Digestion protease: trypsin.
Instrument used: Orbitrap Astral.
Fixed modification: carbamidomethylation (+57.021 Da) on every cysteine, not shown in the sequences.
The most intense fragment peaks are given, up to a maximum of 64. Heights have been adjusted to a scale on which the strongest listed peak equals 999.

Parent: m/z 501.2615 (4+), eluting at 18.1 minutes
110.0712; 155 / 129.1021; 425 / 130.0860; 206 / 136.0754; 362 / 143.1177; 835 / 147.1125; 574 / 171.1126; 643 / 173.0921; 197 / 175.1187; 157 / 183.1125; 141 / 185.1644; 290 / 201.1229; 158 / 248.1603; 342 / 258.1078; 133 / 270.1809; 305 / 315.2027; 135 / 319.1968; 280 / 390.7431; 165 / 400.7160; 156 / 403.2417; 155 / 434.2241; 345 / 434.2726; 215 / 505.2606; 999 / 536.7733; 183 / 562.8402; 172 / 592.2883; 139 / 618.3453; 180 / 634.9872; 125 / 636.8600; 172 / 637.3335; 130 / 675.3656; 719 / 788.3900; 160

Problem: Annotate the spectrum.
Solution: 505.26 -> y(5); 143.12 -> a(2); 675.37 -> y(7); 171.11 -> b(2); 147.11 -> y(1); 129.10 -> y(1)-H2O; 136.08 -> imm Y; 434.22 -> y(4); 248.16 -> y(2); 270.18 -> b(3); 319.20 -> y(3); 130.09 -> y(1)-NH3; 173.09 -> int. AT; 618.35 -> y(6); 110.07 -> imm H; 258.11 -> int. ADA; 634.99 -> y(18)+++

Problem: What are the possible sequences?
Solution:
#1 VAVLHDKDTYGQGLADATK - 99%

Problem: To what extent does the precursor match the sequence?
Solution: Theoretical m/z = 501.2615, thus error = +0.1 ppm.

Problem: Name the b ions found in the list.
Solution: b2 and b3.